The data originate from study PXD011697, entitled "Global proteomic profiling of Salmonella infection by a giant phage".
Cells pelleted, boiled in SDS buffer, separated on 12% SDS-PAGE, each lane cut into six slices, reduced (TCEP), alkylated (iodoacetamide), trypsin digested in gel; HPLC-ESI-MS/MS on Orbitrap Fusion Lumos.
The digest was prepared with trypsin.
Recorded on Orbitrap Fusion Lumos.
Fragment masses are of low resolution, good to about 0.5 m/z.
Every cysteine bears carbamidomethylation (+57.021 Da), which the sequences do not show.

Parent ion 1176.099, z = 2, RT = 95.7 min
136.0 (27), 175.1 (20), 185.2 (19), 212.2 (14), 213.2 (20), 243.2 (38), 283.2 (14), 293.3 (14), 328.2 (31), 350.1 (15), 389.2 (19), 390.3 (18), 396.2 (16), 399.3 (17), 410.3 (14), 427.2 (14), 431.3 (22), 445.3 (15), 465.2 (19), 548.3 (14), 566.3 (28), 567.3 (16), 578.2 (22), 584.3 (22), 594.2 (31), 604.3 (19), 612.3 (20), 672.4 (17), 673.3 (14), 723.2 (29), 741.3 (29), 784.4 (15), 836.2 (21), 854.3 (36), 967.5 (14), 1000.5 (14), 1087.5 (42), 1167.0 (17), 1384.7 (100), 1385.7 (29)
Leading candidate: EFDGYEIIPTVSSGLAQIQQR
Estimated confidence: 0.99
Mods: none | Calculated monoisotopic mass: 2350.1805 Da | Cleavages seen: 9 of 20 | Measured neutral mass: 2350.183 Da | Residues the ladder does not order: E1-Y5, P9-V11, S13-A16, Q17-I18
Explained peaks:
- 136.0: immonium Y
- 175.1: y1
- 431.3: y3
- 584.3: a5
- 594.2: b5-H2O
- 612.3: b5
- 672.4: y5
- 723.2: b6-H2O
- 741.3: b6
- 836.2: b7-H2O
- 854.3: b7
- 967.5: b8
- 1000.5: y9
- 1087.5: y10
- 1167.0: prec-H2O 2+
- 1384.7: y13
- 1385.7: y13 isotope